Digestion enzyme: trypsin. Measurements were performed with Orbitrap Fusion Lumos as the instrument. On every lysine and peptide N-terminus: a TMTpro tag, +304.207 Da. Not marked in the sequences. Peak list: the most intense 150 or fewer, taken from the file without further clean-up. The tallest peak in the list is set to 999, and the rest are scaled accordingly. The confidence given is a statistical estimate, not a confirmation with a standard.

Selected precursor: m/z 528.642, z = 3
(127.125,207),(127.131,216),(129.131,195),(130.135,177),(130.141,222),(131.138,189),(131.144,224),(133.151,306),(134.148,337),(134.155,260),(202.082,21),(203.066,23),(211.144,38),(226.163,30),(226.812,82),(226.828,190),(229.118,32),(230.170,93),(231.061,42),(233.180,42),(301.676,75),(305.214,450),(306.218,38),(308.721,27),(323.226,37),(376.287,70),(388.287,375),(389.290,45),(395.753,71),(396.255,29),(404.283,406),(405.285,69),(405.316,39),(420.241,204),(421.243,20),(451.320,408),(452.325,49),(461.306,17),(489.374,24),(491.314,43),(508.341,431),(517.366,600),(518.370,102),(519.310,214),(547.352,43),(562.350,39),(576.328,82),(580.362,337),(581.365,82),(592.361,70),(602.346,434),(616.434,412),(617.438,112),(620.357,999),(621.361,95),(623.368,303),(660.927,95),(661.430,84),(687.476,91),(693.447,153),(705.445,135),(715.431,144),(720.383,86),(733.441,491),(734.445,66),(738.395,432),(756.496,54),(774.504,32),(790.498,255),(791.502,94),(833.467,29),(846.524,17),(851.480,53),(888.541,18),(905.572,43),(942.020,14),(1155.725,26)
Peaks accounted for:
ion	m/z
tag reporter	127.125
tag reporter	127.131
tag reporter	129.131
tag reporter	130.135
tag reporter	130.141
tag reporter	131.138
tag reporter	131.144
tag reporter	133.151
tag reporter	134.148
tag reporter	134.155
int. DD-CO	203.066
y1 2+	226.163
int. ID	229.118
int. DD	231.061
whole tag	305.214
whole tag M+1	306.218
b1	420.241
b1 M+1	421.243
y1	451.320
y1 M+1	452.325
a2	491.314
y2	508.341
b2	519.310
a3	592.361
b3-H2O	602.346
b3	620.357
b3 M+1	621.361
y3	623.368
a4	705.445
b4-H2O	715.431
y4-H2O	720.383
b4	733.441
b4 M+1	734.445
y4	738.395
y5-H2O	833.467
b5	846.524
y5	851.480
Likeliest peptide: DVTIIDDGK
Chance of being right: 99%
Chemical formula: C57[13C]14H120N12[15N]4O23
Bond coverage: 8 of 8
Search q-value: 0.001
Observed mass: 1582.904 Da
Order not fixed by the main ion series: none
Further peaks fit a co-eluting peptide: VIVASNKPLEK, charge 4, m/z 528.34; its peaks: b2 517.366, y2 580.362, b3 616.434, b4 687.476, y3 693.447, b5 774.504, y4 790.498, b6 888.541